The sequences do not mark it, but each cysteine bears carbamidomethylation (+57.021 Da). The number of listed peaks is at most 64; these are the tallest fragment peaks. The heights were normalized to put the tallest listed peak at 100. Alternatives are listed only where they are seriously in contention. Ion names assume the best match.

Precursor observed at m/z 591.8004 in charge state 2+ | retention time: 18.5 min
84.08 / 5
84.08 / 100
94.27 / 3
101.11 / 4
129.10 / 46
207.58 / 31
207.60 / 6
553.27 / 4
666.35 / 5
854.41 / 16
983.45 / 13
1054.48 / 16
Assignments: 553.27 (y4) | 666.35 (y5 +L) | 854.41 (y7 +GM) | 983.45 (y8 +E) | 1054.48 (y9 +A) | 101.11 (a1) | 84.08 (K-NH3 immonium)
Ranking:
  KAEGMLYTNR (prob. 99%)
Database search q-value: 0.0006 | From protein: SLPTX10 (A0A646QF41) | Position in protein: 41-50

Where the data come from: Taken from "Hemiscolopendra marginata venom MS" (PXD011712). The sample derives from Hemiscolopendra marginata. Experimental condition: material: whole venom; treatment: spiked with E. coli protein standards. Peptides were produced with trypsin as the protease. Acquired on Q Exactive.